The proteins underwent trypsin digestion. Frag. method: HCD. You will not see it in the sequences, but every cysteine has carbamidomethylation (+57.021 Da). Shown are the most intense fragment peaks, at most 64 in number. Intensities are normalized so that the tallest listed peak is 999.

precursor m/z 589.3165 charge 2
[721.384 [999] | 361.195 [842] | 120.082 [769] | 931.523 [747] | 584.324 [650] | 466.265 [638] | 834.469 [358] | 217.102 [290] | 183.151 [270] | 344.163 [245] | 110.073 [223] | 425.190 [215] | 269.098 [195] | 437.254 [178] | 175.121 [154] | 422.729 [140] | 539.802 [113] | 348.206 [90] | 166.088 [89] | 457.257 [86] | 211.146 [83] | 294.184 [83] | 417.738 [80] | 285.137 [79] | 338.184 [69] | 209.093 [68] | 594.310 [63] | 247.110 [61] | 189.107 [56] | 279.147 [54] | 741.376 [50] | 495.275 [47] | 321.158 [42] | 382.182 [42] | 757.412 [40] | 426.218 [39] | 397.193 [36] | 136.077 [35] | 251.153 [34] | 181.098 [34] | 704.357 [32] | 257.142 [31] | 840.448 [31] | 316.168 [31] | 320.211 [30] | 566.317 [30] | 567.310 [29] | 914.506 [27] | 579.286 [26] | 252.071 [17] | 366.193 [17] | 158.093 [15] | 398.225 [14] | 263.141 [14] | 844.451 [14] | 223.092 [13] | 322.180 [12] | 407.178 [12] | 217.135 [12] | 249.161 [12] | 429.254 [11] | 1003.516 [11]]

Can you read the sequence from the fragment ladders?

A precursor at m/z 589.3165 with charge 2+ means a neutral mass of 1176.618 Da.

y series, C-terminal residue first, counted from water plus a proton (19.018):
y1 175.121: +156.103 = R
y2 338.184: +163.063 = Y
y3 437.254: +99.070 = V
y4 584.324: +147.070 = F
y5 721.384: +137.060 = H
y6 834.469: +113.085 = L/I
y7 931.523: +97.054 = P
Remainder from the last y ion to MH+: 246.10 = possibly M(+15.99) + V (order not shown)

b-ion series, N-terminus onward, starting at 1.007 (a proton):
b2 247.110: +246.103 = possibly M(+15.99) + V (order not shown)
b3 344.163: +97.053 = P
b5 594.310: +250.147 = possibly H + L/I (order not shown)
b6 741.376: +147.066 = F
b7 840.448: +99.072 = V
b8 1003.516: +163.068 = Y
Step from the final b ion to the whole peptide (MH+ - H2O): 156.10 = R

Combined: [246.103 Da]PLHFVYR. These steps give only the mass of each gap. Leu and Ile weigh the same, so both are written L.

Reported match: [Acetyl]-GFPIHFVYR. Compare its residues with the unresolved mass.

246.103 Da is [Acetyl]-GF, whose residues add up to 246.100.
Its calculated mass is 1176.608 Da, and the precursor gives 1176.618.

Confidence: high
Explained peaks: 721.384 y5, 361.195 y5(2+), 120.082 immonium F, 931.523 y7, 584.324 y4, 466.265 y7(2+), 834.469 y6, 183.151 int(PI-CO), 344.163 b3, 110.073 immonium H, 437.254 y3, 175.121 y1, 539.802 y8(2+), 348.206 int(PIH), 211.146 int(PI), 417.738 y6(2+), 285.137 int(HF), 338.184 y2, 594.310 b5, 247.110 b2, 741.376 b6, 495.275 int(FPIH), 321.158 y2-NH3, 757.412 int(PIHFVY), 136.077 immonium Y, 251.153 int(IH), 704.357 y5-NH3, 257.142 int(HF-CO), 840.448 b7, 316.168 a3, 566.317 y4-H2O, 158.093 y1-NH3, 398.225 int(IHF), 263.141 int(VY), 1003.516 b8